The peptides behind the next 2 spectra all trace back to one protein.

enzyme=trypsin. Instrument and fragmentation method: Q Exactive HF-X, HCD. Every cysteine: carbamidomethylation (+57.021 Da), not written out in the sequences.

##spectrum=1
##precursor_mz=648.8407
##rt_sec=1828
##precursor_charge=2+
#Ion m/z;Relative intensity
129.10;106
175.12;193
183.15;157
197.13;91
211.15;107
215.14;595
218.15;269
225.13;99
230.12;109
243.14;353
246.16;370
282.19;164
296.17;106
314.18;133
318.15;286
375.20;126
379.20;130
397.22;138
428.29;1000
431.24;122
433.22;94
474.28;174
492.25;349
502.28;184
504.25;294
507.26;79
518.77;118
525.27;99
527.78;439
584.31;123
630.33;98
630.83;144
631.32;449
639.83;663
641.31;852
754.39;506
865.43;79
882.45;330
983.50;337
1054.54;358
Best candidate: ELATQIHEEAR (firm)
Peak labels: 175.12: y1 | 215.14: a2 | 225.13: b2-H2O | 230.12: int. TQ | 243.14: b2 | 246.16: y2 | 296.17: b3-H2O | 314.18: b3 | 375.20: y3 | 397.22: b7²⁺ | 433.22: y7-NH3²⁺ | 492.25: y8²⁺ | 504.25: y4 | 518.77: y9-H2O²⁺ | 525.27: b5-H2O | 527.78: y9²⁺ | 584.31: y10²⁺ | 639.83: p-H2O²⁺ | 641.31: y5 | 754.39: y6 | 865.43: y7-NH3 | 882.45: y7 | 983.50: y8 | 1054.54: y9

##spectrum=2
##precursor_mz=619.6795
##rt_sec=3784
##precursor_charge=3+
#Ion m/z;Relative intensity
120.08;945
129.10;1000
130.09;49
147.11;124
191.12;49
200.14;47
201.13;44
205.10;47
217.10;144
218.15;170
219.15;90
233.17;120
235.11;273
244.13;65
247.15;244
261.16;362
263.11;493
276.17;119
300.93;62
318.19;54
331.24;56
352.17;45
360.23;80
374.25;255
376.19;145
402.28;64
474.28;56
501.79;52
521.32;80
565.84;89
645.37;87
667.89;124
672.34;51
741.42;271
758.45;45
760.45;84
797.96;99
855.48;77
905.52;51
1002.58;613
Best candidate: FDIFGFKPFINEAIAK (firm)
Peak labels: 120.08: immonium F | 129.10: y1-H2O | 130.09: y1-NH3 | 147.11: y1 | 200.14: y2-H2O | 201.13: y2-NH3 | 205.10: int. FG | 218.15: y2 | 235.11: a2 | 263.11: b2 | 276.17: int. FK | 318.19: int. IFG | 331.24: y3 | 352.17: int. FGF | 376.19: b3 | 402.28: y4 | 501.79: y9²⁺ | 565.84: y10²⁺ | 645.37: y6 | 667.89: y12²⁺ | 672.34: int. PFINEA | 741.42: y13²⁺ | 758.45: y7 | 797.96: y14²⁺ | 855.48: y15²⁺ | 905.52: y8 | 1002.58: y9

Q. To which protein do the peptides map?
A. DEAD-box ATP-dependent RNA helicase CshB (cshB, A0A1D2K914, Brochothrix thermosphacta).

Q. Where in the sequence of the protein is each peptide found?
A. FDIFGFKPFINEAIAK (8-23), ELATQIHEEAR (85-95).

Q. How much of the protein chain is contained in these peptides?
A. Of the 447 residues in the protein, the peptides cover 27, or 6%.